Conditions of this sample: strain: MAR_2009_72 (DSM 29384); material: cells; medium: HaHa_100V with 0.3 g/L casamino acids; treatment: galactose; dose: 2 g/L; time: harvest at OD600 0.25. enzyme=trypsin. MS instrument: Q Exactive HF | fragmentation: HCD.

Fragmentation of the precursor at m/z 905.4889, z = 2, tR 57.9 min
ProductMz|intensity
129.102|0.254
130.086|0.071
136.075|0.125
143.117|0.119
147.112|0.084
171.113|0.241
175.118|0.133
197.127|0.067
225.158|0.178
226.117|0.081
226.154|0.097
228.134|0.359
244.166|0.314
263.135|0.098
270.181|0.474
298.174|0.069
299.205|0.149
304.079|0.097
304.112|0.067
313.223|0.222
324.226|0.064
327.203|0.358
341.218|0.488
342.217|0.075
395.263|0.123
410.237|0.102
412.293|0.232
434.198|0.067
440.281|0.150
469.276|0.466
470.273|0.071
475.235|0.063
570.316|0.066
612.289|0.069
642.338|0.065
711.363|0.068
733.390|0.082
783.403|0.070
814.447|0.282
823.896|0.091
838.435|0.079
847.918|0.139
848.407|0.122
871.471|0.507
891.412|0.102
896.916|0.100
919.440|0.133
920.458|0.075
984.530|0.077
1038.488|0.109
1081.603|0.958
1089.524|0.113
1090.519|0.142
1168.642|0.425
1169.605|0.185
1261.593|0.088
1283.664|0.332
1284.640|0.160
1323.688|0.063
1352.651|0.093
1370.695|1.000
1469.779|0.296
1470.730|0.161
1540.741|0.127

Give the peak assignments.
129.102 [y1-H2O], 130.086 [y1-NH3], 143.117 [a2], 147.112 [y1], 171.113 [b2], 226.117 [int(PQ)], 226.154 [y2-H2O], 228.134 [int(GVA)], 244.166 [y2], 270.181 [b3], 298.174 [int(SPI)], 313.223 [a4], 327.203 [int(GVAV)], 341.218 [b4], 469.276 [y4], 711.363 [b8-H2O], 814.447 [y7], 871.471 [y8], 1081.603 [y10], 1168.642 [y11], 1283.664 [y12], 1323.688 [b14-H2O], 1370.695 [y13]

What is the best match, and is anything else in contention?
{"IGVAVSDSPIGPFTPQPK": "99%"}

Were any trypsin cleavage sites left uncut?
Missed sites: 0.

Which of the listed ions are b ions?
b2, b3 and b4.